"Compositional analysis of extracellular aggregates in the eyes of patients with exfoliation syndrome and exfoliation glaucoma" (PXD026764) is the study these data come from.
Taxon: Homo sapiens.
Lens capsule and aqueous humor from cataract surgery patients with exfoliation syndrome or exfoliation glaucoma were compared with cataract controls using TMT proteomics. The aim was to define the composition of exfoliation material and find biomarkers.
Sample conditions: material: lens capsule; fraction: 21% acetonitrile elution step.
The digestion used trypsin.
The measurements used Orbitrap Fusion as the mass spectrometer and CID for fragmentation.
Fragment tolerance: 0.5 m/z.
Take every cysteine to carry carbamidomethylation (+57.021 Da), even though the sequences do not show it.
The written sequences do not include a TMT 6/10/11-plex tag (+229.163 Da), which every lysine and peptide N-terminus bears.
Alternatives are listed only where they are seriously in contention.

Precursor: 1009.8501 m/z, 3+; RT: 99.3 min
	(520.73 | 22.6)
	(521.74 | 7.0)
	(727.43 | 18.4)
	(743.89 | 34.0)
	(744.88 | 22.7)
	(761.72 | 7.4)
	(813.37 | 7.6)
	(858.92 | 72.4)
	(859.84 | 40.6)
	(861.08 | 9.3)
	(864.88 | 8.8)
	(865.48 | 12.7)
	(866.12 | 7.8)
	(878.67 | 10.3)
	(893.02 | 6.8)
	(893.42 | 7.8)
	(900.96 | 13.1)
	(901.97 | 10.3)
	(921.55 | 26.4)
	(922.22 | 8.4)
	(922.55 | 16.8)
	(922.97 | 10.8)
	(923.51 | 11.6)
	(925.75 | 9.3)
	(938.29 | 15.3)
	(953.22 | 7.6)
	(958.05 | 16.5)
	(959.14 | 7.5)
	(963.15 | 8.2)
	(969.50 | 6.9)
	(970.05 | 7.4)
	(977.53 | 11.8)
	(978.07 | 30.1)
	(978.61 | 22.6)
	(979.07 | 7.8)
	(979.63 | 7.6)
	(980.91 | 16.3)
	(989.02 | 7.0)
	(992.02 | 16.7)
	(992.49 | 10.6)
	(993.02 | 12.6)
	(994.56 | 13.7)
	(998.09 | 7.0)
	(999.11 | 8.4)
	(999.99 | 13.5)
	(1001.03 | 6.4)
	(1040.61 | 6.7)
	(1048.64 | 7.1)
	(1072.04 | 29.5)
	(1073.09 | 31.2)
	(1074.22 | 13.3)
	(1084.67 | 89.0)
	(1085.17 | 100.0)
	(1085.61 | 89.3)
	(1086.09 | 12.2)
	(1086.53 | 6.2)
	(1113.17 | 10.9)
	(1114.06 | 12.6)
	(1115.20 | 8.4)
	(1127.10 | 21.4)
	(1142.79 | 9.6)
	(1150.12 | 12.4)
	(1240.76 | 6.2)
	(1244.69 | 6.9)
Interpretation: EEEANVVLTGTVEEILNVDPVQHTY
Estimated confidence: 75%
Neutral mass: 3026.528 Da
Fragment matches:
	(520.73 | 22.6) [n/a]
	(521.74 | 7.0) [n/a]
	(727.43 | 18.4) [n/a]
	(743.89 | 34.0) [y6]
	(744.88 | 22.7) [n/a]
	(761.72 | 7.4) [n/a]
	(813.37 | 7.6) [n/a]
	(858.92 | 72.4) [y7]
	(859.84 | 40.6) [y7 iso1]
	(861.08 | 9.3) [n/a]
	(864.88 | 8.8) [n/a]
	(865.48 | 12.7) [b14^2]
	(866.12 | 7.8) [n/a]
	(878.67 | 10.3) [y15^2]
	(893.02 | 6.8) [n/a]
	(893.42 | 7.8) [n/a]
	(900.96 | 13.1) [b6]
	(901.97 | 10.3) [n/a]
	(921.55 | 26.4) [b15^2]
	(922.22 | 8.4) [n/a]
	(922.55 | 16.8) [n/a]
	(922.97 | 10.8) [n/a]
	(923.51 | 11.6) [n/a]
	(925.75 | 9.3) [n/a]
	(938.29 | 15.3) [n/a]
	(953.22 | 7.6) [n/a]
	(958.05 | 16.5) [y8]
	(959.14 | 7.5) [y8 iso1]
	(963.15 | 8.2) [n/a]
	(969.50 | 6.9) [n/a]
	(970.05 | 7.4) [n/a]
	(977.53 | 11.8) [n/a]
	(978.07 | 30.1) [b16^2]
	(978.61 | 22.6) [n/a]
	(979.07 | 7.8) [n/a]
	(979.63 | 7.6) [n/a]
	(980.91 | 16.3) [n/a]
	(989.02 | 7.0) [n/a]
	(992.02 | 16.7) [n/a]
	(992.49 | 10.6) [n/a]
	(993.02 | 12.6) [n/a]
	(994.56 | 13.7) [n/a]
	(998.09 | 7.0) [n/a]
	(999.11 | 8.4) [n/a]
	(999.99 | 13.5) [n/a]
	(1001.03 | 6.4) [n/a]
	(1040.61 | 6.7) [n/a]
	(1048.64 | 7.1) [n/a]
	(1072.04 | 29.5) [y9]
	(1073.09 | 31.2) [n/a]
	(1074.22 | 13.3) [n/a]
	(1084.67 | 89.0) [n/a]
	(1085.17 | 100.0) [b18^2]
	(1085.61 | 89.3) [n/a]
	(1086.09 | 12.2) [n/a]
	(1086.53 | 6.2) [n/a]
	(1113.17 | 10.9) [b8 or y20^2]
	(1114.06 | 12.6) [n/a]
	(1115.20 | 8.4) [n/a]
	(1127.10 | 21.4) [n/a]
	(1142.79 | 9.6) [n/a]
	(1150.12 | 12.4) [n/a]
	(1240.76 | 6.2) [n/a]
	(1244.69 | 6.9) [n/a]